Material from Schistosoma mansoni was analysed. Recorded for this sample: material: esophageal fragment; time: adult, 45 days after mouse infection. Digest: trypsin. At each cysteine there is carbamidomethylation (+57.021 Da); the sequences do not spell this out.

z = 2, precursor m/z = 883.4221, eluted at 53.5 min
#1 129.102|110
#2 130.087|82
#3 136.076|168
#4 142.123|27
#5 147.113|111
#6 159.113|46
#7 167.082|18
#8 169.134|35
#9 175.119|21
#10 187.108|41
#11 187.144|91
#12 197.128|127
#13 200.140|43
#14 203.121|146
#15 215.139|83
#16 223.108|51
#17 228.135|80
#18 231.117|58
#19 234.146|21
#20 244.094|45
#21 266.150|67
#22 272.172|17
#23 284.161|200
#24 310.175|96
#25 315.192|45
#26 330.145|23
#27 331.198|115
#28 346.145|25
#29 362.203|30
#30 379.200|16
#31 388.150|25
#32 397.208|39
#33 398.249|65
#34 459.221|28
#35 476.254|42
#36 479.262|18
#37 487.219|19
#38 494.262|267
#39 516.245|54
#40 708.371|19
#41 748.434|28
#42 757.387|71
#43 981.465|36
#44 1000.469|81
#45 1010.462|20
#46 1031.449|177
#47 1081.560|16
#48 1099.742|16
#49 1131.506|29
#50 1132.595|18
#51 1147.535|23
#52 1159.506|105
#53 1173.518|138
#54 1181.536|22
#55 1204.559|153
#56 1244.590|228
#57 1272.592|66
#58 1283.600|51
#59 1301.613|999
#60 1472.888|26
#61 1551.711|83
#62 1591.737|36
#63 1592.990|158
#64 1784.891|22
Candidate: LTSYPGFQDQLPSYK with a sodium ion in place of a proton (+21.982 Da); the site is not settled (fairly high, 90%)
Protein: Family C56 non-peptidase homologue (C56 family) (G4VDR4)
Position in protein: 121-135
Protein's organism: Schistosoma mansoni
Measured neutral mass: 1764.830 Da
Peak labels:
- 1301.613: y(11)+
- 494.262: y(4)+
- 1244.590: a(11)+
- 284.161: b(3)-H2O+
- 1031.449: b(9)+
- 136.076: imm Y
- 1204.559: y(10)+
- 197.128: b(2)-H2O+
- 147.113: y(1)+
- 129.102: y(1)-H2O+
- 1159.506: b(10)+
- 310.175: y(2)+
- 187.144: a(2)+
- 215.139: b(2)+
- 1551.711: y(13)+
- 130.087: y(1)-NH3+
- 1000.469: y(8)+
- 1272.592: b(11)+
- 1283.600: y(11)-H2O+
- 476.254: y(4)-H2O+
- 397.208: y(3)+
- 1131.506: a(10)+
- 1147.535: y(9)+
- 379.200: y(3)-H2O+